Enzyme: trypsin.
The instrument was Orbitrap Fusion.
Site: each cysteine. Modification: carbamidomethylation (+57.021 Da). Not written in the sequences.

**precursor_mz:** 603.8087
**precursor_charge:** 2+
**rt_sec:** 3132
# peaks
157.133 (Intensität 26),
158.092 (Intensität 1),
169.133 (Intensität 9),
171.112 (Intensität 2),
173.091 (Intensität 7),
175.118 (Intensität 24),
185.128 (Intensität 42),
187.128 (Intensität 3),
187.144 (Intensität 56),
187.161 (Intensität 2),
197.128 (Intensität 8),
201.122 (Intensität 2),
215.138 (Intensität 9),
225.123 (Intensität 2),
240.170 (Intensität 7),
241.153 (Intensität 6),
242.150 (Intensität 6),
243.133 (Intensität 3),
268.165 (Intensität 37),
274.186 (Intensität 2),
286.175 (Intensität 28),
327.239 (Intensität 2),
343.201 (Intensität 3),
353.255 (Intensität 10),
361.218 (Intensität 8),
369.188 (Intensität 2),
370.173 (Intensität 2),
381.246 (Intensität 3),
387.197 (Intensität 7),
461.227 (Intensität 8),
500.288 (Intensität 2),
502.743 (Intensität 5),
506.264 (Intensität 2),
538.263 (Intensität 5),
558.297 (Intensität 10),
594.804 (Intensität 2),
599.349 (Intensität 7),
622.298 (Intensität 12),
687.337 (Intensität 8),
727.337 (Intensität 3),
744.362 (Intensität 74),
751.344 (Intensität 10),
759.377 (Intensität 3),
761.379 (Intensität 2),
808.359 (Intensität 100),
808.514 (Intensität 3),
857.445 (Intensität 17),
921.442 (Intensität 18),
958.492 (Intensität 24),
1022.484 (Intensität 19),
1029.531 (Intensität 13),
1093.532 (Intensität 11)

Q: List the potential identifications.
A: IATIGENM[Oxidation]SVR 0.99

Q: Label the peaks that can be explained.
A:
157.133  a2
158.092  y1-NH3
171.112  int. IG
173.091  int. AT
175.118  y1
185.128  b2
187.144  int. TI-CO
197.128  int. TI-H2O
215.138  int. TI
268.165  b3-H2O
274.186  y2
286.175  b3
361.218  y3
381.246  b4-H2O
461.227  y8(2+)
502.743  y9-H2O(2+)
538.263  y10-H2O(2+)
558.297  y5-CH4SO
594.804  p-H2O(2+)
622.298  y5
687.337  y6-CH4SO
744.362  y7-CH4SO
751.344  y6
808.359  y7
857.445  y8-CH4SO
921.442  y8
958.492  y9-CH4SO
1022.484  y9
1029.531  y10-CH4SO
1093.532  y10

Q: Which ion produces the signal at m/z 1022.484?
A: m/z 1022.484 is assigned as y9, that is, the last 9 residues (TIGENMSVR), charge 1+.

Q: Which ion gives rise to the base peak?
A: Peak at m/z 808.359, assigned y7: the last 7 residues (GENMSVR), charge 1+.

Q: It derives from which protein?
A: Elongation factor Ts (tsf, Q5LRZ5, Ruegeria pomeroyi), residues 126 to 136.